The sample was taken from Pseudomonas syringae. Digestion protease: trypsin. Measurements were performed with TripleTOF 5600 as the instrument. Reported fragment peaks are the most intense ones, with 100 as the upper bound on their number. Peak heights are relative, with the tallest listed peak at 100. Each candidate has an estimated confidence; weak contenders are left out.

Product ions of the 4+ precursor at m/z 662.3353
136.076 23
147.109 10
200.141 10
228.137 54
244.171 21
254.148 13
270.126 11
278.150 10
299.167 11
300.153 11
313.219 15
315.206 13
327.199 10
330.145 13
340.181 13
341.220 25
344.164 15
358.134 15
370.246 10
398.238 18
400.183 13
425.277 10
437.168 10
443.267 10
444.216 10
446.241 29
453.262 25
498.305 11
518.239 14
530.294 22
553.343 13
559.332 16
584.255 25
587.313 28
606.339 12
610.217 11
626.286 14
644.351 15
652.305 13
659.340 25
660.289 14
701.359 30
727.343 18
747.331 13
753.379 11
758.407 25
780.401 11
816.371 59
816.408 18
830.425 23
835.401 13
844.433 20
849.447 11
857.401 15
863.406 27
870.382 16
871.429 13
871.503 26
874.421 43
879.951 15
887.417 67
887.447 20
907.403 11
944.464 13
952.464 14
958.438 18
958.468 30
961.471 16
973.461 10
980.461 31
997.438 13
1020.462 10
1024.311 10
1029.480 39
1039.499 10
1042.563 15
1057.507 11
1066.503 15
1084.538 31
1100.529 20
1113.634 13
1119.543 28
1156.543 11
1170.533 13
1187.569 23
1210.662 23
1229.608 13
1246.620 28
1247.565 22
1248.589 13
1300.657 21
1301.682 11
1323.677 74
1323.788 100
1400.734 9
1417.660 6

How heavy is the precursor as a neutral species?
2645.312 Da. Working: subtract the proton mass 1.00728 from the m/z, then multiply by 4.

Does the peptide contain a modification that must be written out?
No, none.

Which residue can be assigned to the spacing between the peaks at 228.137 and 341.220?
The interval measures 113.083 and matches leucine or isoleucine (L/I), residue mass 113.084.

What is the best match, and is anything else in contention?
- GAVLGQVDASGEYVLSAAAADNGSQAPK | 99%

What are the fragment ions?
imm. Y	136.076
a3	200.141
b3	228.137
y3	315.206
b4	341.220
int(ADNG)	358.134
a5	370.246
b5	398.238
y8-NH3²⁺	400.183
int(SGEY)	437.168
y4	443.267
y9²⁺	444.216
y5	530.294
y6	587.313
y7	701.359
y8	816.371
y9-NH3	870.382
y9	887.417
y10	958.468
y11	1029.480
b12-H2O	1066.503
b12	1084.538
y12	1100.529
y13-NH3	1170.533
y13	1187.569
y14	1300.657

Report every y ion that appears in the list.
y3, y4, y5, y6, y7, y8, y9, y10, y11, y12, y13 and y14.

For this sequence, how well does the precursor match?
Against the calculated m/z of 662.3306, the error is +7.1 ppm.